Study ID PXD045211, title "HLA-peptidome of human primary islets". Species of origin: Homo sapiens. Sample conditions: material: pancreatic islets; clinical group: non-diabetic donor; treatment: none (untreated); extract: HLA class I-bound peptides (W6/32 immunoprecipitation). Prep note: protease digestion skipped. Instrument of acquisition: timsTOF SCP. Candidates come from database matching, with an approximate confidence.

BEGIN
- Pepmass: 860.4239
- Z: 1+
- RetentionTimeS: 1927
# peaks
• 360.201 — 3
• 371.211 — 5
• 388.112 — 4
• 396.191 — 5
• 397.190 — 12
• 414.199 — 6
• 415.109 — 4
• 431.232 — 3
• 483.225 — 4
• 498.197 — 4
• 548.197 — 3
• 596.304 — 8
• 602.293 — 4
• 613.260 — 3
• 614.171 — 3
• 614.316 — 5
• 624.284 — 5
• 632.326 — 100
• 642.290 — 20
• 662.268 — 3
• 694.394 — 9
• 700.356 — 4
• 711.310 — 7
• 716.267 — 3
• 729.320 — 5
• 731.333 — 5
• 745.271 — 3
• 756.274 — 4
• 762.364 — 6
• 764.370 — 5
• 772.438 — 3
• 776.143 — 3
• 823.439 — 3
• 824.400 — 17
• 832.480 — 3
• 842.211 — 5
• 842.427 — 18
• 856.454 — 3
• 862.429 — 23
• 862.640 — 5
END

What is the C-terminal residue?
L/I (leucine or isoleucine).

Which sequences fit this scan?
- PMPASGTSL (firm)

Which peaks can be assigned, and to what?
y7	632.326
b4	397.190
b7	642.290
b8	729.320
y7-H2O	614.316
b7-H2O	624.284
b8-H2O	711.310
precursor-H2O	842.427
internal PASGT	414.199

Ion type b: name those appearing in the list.
b4, b7 and b8.

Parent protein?
Growth factor receptor-bound protein 7 (GRB7, Q14451), residues 413 to 421.

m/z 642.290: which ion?
That peak, m/z 642.290, is b7: the first 7 residues (PMPASGT), charge 1+.

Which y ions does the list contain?
y7.